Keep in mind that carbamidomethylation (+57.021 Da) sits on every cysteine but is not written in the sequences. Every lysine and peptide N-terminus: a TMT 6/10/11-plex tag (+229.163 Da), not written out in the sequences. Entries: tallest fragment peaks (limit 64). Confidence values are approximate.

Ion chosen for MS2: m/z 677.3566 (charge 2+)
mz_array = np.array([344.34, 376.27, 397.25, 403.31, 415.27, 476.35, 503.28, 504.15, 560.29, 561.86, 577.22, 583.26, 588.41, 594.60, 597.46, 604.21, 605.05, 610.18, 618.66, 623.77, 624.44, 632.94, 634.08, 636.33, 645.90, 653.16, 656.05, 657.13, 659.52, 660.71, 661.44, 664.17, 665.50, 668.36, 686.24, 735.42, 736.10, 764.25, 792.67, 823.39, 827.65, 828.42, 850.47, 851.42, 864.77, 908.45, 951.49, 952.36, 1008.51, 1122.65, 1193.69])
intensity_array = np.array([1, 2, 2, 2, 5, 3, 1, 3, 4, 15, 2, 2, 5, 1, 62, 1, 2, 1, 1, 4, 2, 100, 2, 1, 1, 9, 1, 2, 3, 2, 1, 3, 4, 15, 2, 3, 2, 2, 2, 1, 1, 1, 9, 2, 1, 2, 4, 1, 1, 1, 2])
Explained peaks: 668.36 -> precursor-H2O++, 850.47 -> b5, 951.49 -> b6, 560.29 -> b3-NH3, 664.17 -> b4, 476.35 -> b2, 504.15 -> y7, 577.22 -> b3, 1193.69 -> b10, 851.42 -> b5 isotope, 952.36 -> b6 isotope
Possible identities:
1) VFTSWTGGGAAA, 0.90
Molecular formula: C59[13C]4H93N14[15N]O18 | Calculated monoisotopic mass: 1352.6928 Da | Precursor mass error: +4.3 ppm | Matched intensity: 15% | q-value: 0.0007 | From protein: Protease 1 (P15636) | Species: Achromobacter lyticus

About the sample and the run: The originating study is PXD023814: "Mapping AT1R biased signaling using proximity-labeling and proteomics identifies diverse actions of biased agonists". Species sampled: Homo sapiens. Conditions of this sample: material: cells (streptavidin-enriched proximity-labeled proteins); genotype: doxycycline-inducible AT1R-APEX overexpression; extract: biotin-streptavidin enrichment; method: TMT multiplexed labeling, Orbitrap. The proteins underwent trypsin digestion. Fragmented by CID. The fragment scans are low resolution (about ±0.5 m/z).